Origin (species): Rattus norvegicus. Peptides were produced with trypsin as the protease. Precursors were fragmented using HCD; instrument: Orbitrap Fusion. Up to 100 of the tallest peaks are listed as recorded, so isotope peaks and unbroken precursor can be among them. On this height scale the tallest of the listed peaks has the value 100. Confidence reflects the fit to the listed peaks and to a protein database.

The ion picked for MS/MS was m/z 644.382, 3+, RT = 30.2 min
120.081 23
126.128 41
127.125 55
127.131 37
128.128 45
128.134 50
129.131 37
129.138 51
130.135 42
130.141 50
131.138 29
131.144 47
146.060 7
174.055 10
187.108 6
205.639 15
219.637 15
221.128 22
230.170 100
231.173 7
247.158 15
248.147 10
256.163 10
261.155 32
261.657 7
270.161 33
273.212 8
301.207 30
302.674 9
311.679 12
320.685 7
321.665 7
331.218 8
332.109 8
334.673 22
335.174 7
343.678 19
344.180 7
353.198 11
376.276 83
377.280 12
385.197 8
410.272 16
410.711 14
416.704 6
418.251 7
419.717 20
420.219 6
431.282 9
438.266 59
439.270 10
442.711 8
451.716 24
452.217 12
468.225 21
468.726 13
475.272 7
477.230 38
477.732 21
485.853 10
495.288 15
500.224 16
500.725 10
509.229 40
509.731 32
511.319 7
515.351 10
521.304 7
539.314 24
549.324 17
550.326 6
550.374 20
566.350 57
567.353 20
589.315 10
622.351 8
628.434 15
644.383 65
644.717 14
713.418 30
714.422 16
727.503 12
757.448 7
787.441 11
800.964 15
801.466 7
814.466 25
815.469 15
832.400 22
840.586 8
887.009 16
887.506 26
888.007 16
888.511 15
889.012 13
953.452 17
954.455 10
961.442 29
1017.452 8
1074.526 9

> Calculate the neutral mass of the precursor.
1930.124 Da, where the mass equals 3 times (m/z − 1.00728).

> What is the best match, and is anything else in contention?
(+229.16)-TSGNQDEILVIRK(+229.16) - 99%

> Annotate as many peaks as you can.
whole tag	230.170
y1+	376.276
p+++	644.383
reporter	127.125
reporter	129.138
reporter	128.134
reporter	130.141
reporter	131.144
reporter	128.128
reporter	130.135
reporter	126.128
reporter	129.131
reporter	127.131
b7+	961.442
reporter	131.138
b6+	832.400
y7++	550.374
y12++	800.964
y3-NH3+	628.434
p+++ M+1	644.717
y1+ M+1	377.280
y4-NH3+	727.503
y2-NH3+	515.351
b4+	589.315
y6++	485.853
b8+	1074.526
y5-NH3+	840.586
b1+	331.218
whole tag M+1	231.173
y11++	757.448
b2+	418.251
b3+	475.272
y12++ M+1	801.466

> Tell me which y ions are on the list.
y1, y6, y7, y11 and y12.